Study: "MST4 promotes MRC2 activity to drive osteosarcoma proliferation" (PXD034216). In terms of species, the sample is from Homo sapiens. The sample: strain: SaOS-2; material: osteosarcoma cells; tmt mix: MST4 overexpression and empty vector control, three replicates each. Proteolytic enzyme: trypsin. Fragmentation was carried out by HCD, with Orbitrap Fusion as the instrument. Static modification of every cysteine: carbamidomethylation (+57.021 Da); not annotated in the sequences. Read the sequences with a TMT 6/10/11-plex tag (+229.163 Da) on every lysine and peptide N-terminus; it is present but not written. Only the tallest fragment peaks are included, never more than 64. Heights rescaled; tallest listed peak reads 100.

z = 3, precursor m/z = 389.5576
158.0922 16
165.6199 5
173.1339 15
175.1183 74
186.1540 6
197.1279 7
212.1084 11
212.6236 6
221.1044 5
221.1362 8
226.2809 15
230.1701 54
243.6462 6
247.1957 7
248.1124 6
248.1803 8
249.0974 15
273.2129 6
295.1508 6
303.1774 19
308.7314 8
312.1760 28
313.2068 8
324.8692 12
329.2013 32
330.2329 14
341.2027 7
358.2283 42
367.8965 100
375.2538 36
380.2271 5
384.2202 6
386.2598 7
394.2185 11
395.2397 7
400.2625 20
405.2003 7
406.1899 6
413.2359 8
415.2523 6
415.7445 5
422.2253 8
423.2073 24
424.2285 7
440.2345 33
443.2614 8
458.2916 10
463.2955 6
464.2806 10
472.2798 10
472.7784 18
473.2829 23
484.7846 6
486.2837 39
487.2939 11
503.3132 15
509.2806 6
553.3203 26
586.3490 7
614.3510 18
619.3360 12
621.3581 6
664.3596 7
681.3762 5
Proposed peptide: QQQLQHR (confidence 0.50) / QQQIQHR (confidence 0.50)
These differ only by I and L, which have the same mass.
Fragment matches (first sequence):
y1-NH3 158.0922
y1 175.1183
y3-NH3++ 212.1084
whole tag 230.1701
y2-NH3 295.1508
y2 312.1760
a1 330.2329
b1 358.2283
y3-H2O 422.2253
y3-NH3 423.2073
y3 440.2345
a2 458.2916
b2 486.2837
y4 553.3203
a3 586.3490
b3 614.3510
y5-NH3 664.3596
y5 681.3762